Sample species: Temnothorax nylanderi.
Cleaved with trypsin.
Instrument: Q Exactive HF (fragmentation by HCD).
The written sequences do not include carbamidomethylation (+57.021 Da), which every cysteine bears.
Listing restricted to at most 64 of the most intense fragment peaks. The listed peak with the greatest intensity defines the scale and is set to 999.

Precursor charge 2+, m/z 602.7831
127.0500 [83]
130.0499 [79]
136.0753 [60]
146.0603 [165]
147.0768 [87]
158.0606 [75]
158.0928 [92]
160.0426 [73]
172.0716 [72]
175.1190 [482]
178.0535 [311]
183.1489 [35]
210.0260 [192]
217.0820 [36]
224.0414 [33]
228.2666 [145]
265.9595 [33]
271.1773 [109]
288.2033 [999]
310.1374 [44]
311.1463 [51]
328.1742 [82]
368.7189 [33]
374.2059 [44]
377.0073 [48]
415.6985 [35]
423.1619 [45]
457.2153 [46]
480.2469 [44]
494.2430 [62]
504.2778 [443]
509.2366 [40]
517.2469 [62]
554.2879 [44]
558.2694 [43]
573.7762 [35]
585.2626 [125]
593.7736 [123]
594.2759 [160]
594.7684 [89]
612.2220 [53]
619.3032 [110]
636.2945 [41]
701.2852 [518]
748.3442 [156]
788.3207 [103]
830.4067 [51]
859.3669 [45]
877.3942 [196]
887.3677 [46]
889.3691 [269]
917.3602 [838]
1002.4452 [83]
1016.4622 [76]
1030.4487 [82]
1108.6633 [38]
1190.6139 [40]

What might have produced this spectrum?
#1 GNREEDSEIR (secure)

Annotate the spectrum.
175.1190 = y1, 288.2033 = y2, 504.2778 = y4, 619.3032 = y5, 748.3442 = y6, 877.3942 = y7, 517.2469 = y8(2+), 172.0716 = b2, 328.1742 = b3, 457.2153 = b4, 701.2852 = b6, 788.3207 = b7, 917.3602 = b8, 1030.4487 = b9, 158.0928 = y1-17, 271.1773 = y2-17, 1016.4622 = y8-17, 311.1463 = b3-17, 889.3691 = a8, 1002.4452 = a9, 593.7736 = p-18(2+), 594.2759 = p-17(2+), 217.0820 = int(SE)

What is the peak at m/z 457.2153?
The identity of the m/z 457.2153 peak is b4: the first 4 residues (GNRE), charge 1+.

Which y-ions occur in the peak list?
y1, y2, y4, y5, y6, y7 and y8.